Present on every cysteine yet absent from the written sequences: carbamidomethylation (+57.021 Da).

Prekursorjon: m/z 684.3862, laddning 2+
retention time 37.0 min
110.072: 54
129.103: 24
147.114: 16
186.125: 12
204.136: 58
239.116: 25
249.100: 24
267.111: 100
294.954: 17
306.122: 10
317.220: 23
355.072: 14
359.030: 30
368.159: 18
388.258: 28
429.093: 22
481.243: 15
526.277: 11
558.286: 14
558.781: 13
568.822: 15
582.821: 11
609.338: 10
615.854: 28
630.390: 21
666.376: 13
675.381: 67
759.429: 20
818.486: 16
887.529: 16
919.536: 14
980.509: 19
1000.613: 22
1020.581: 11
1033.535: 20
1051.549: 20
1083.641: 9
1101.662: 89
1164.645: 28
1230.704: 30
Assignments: y1+ (147.114), y2+ (204.136), y3+ (317.220), y4+ (388.258), y6+ (630.390), y7+ (759.429), y8+ (887.529), y9+ (1000.613), y10+ (1101.662), y11+ (1230.704), y11++ (615.854), b2+ (267.111), b3+ (368.159), b4+ (481.243), b5+ (609.338), b8+ (980.509), b9+ (1051.549), b9++ (526.277), b10+ (1164.645), b10++ (582.821), y1-H2O+ (129.103), y2-H2O+ (186.125), y10-H2O+ (1083.641), b2-H2O+ (249.100), b9-H2O+ (1033.535), a2+ (239.116), parent-H2O++ (675.381), immonium H (110.072)
Peptide matches:
1. HETLKELEALGK: almost certain, 99%
Calculated mass: 1366.7456 Da
Precursor mass error: +8.9 ppm
Bond coverage: 10 of 11
Protein: THO complex subunit 7 (THOC7, Q6I9Y2)
Organism: Homo sapiens
Observed mass: 1366.758 Da
Residues whose order the peaks leave open: L7-E8

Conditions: The sample comes from Homo sapiens. Proteins were proteolysed with trypsin. Tandem mass spectra were obtained by HCD.